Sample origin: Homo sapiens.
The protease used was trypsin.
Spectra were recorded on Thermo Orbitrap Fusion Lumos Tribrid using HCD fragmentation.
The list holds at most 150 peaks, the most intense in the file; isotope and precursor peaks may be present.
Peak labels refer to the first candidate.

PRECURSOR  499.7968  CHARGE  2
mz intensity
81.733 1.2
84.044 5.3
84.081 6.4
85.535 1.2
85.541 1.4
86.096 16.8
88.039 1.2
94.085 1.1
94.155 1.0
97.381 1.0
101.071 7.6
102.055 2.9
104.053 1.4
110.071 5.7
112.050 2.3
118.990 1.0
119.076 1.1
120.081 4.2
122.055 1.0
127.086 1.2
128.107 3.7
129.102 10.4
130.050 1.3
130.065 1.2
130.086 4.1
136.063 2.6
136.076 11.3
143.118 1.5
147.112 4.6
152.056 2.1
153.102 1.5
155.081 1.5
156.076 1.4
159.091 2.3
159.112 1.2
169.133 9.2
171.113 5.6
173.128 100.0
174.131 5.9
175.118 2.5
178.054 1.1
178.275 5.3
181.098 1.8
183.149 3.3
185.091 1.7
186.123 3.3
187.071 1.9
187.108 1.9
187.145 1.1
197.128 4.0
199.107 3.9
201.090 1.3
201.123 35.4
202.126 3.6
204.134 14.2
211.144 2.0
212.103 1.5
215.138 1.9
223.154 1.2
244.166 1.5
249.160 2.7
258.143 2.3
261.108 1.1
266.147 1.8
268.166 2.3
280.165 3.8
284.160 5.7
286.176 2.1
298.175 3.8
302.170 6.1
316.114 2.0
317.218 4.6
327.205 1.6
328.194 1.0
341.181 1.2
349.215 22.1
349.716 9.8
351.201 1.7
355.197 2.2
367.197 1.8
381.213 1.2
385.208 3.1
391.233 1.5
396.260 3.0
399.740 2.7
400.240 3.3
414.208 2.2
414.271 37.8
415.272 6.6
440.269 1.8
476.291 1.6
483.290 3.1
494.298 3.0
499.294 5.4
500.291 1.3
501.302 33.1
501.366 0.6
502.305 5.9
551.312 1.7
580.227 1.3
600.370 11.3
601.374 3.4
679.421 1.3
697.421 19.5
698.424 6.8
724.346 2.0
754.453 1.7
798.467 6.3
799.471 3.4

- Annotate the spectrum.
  [(147.112, "y1"), (204.134, "y2"), (317.218, "y3"), (414.271, "y4"), (600.370, "y6"), (697.421, "y7"), (349.215, "y7^2"), (798.467, "y8"), (399.740, "y8^2"), (201.123, "b2"), (302.170, "b3"), (129.102, "y1-H2O"), (130.086, "y1-NH3"), (186.123, "y2-H2O"), (187.108, "y2-NH3"), (396.260, "y4-H2O"), (483.290, "y5-H2O"), (440.269, "y9-H2O^2"), (284.160, "b3-H2O"), (381.213, "b4-H2O"), (173.128, "a2"), (143.118, "internal LG-CO"), (169.133, "internal PV-CO"), (171.113, "internal LG"), (181.098, "internal TP-H2O"), (183.149, "internal PL-CO"), (185.091, "internal SP"), (197.128, "internal PV"), (199.107, "internal TP"), (211.144, "internal PL"), (268.166, "internal PLG"), (280.165, "internal VTP-H2O"), (298.175, "internal VTP"), (355.197, "internal SPLG"), (385.208, "internal TPVS"), (494.298, "internal PVSPL"), (84.081, "Imm-K-NH3"), (86.096, "Imm-L/I"), (174.131, "a2 13C"), (202.126, "b2 13C"), (349.716, "y7^2 13C"), (415.272, "y4 13C"), (601.374, "y6 13C"), (698.424, "y7 13C"), (799.471, "y8 13C")]

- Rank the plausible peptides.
  TVTPVSPLGK (firm, 99%)

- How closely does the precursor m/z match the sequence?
  Calculated m/z 499.7977 implies an error of -1.7 ppm.

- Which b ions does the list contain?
  b2 and b3.